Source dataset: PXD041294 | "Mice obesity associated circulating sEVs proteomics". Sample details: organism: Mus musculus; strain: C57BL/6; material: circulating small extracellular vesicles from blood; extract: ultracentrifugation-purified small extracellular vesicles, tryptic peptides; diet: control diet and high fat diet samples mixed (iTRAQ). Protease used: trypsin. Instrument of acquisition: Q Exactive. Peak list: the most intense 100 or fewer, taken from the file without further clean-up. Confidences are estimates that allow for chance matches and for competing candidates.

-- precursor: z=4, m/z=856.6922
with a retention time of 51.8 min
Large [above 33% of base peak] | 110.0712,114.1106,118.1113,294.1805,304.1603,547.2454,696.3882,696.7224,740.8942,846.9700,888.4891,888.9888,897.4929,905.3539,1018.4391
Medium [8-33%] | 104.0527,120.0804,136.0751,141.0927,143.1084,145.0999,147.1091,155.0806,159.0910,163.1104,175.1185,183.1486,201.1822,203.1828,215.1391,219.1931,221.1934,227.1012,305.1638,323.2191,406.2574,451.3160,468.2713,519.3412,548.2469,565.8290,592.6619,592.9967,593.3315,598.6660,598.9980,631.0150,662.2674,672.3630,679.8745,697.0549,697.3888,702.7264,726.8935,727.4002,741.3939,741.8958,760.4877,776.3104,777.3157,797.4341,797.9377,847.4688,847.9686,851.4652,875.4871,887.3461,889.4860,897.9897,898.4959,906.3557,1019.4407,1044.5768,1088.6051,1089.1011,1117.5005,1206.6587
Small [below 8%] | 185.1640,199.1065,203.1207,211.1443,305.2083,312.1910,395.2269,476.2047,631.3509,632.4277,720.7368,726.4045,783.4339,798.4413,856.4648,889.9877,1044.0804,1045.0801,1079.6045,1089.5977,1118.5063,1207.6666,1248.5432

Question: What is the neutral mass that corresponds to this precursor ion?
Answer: Computed: 3422.740 Da. Method: (m/z − 1.00728) × 4.

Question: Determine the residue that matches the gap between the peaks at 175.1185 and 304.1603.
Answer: The peaks are 129.0418 apart, matching glutamate (E) with residue mass 129.0426.

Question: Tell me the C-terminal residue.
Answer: The residue is arginine (R).

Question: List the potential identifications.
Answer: [iTRAQ8plex]-TILQMSLDHHIVTPLTAMVIENDAGDER (near certain, 99%)

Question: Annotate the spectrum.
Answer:
104.0527,imm M
110.0712,imm H
114.1106,tag reporter
118.1113,tag reporter
175.1185,y1
183.1486,int. PL-28
199.1065,int. TP
211.1443,int. PL
215.1391,int. LT
294.1805,int. TPL-18
304.1603,y2
305.1638,y2 M+1
305.2083,tag ion
312.1910,int. TPL
406.2574,b1
476.2047,y4
519.3412,b2
547.2454,y5
548.2469,y5 M+1
598.6660,b13^3+
598.9980,b13^3+ M+1
631.0150,b14^3+
631.3509,b14^3+ M+1
632.4277,b3
662.2674,y6
672.3630,b9^2+
740.8942,b10^2+
741.3939,b10^2+ M+1
741.8958,b10^2+ M+2
760.4877,b4
776.3104,y7
777.3157,y7 M+1
797.4341,b11^2+
797.9377,b11^2+ M+1
798.4413,b11^2+ M+2
846.9700,b12^2+
847.4688,b12^2+ M+1
847.9686,b12^2+ M+2
887.3461,y8-18
888.4891,b13-18^2+
888.9888,b13-18^2+ M+1
889.4860,b13-18^2+ M+2
889.9877,b13-18^2+ M+3
897.4929,b13^2+
897.9897,b13^2+ M+1
898.4959,b13^2+ M+2
905.3539,y8
906.3557,y8 M+1
1018.4391,y9
1019.4407,y9 M+1
1044.0804,b16-18^2+
1044.5768,b16-18^2+ M+1
1045.0801,b16-18^2+ M+2
1079.6045,b17-18^2+
1088.6051,b17^2+
1089.1011,b17^2+ M+1
1089.5977,b17^2+ M+2
1117.5005,y10
1118.5063,y10 M+1
1206.6587,b8
1207.6666,b8 M+1
1248.5432,y11

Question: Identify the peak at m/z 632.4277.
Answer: The peak at m/z 632.4277 belongs to b3, i.e. the first 3 residues (TIL), charge 1+.

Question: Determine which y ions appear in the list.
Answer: y1, y2, y4, y5, y6, y7, y8, y9, y10 and y11.

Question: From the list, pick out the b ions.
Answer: b1, b2, b3, b4, b8, b9, b10, b11, b12, b13, b14 and b17.